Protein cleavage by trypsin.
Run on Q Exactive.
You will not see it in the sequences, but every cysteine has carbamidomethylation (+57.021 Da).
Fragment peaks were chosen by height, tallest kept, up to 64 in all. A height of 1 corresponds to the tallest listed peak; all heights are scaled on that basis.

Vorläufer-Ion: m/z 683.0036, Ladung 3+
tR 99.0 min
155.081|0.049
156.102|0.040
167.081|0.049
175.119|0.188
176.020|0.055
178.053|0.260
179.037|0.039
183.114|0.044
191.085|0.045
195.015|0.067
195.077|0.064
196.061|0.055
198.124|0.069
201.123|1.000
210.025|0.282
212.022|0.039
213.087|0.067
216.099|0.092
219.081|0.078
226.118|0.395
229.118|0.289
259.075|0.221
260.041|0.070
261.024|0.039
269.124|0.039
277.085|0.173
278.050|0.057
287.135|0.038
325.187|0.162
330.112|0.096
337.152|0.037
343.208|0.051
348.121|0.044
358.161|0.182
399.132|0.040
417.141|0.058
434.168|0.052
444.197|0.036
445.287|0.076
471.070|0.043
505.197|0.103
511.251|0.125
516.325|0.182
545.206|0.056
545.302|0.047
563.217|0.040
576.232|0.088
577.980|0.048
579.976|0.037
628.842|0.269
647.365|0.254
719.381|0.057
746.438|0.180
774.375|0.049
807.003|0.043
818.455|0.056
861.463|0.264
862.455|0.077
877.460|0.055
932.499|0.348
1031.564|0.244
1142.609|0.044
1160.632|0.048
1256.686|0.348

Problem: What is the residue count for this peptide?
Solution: It has 19 residues.

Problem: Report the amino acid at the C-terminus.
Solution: R = arginine.

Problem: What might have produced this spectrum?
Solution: {"DIEM[Oxidation]ASQPQVADVMAAAKR": 0.99}

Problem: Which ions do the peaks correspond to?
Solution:
175.119: y(1)
191.085: int. M[Oxidation]A-CO
198.124: int. QP-CO
201.123: a(2)
216.099: int. SQ
219.081: int. M[Oxidation]A
226.118: int. QP
229.118: b(2)
259.075: int. EM[Oxidation]-H2O
269.124: int. ASQ-H2O
277.085: int. EM[Oxidation]
287.135: int. ASQ
325.187: int. PQV
330.112: int. EM[Oxidation]A-H2O
348.121: int. EM[Oxidation]A
358.161: b(3)
434.168: int. M[Oxidation]ASQ
445.287: y(4)
505.197: b(4)
511.251: int. PQVAD
516.325: y(5)
576.232: b(5)
628.842: y(12)²⁺
647.365: y(6)
746.438: y(7)
861.463: y(8)
932.499: y(9)
1031.564: y(10)
1142.609: y(11)-NH3
1256.686: y(12)

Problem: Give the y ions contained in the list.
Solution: y1, y4, y5, y6, y7, y8, y9, y10 and y12.

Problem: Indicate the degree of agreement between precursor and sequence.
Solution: Calculated m/z 683.0031 implies an error of +0.8 ppm.

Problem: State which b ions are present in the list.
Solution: b2, b3, b4 and b5.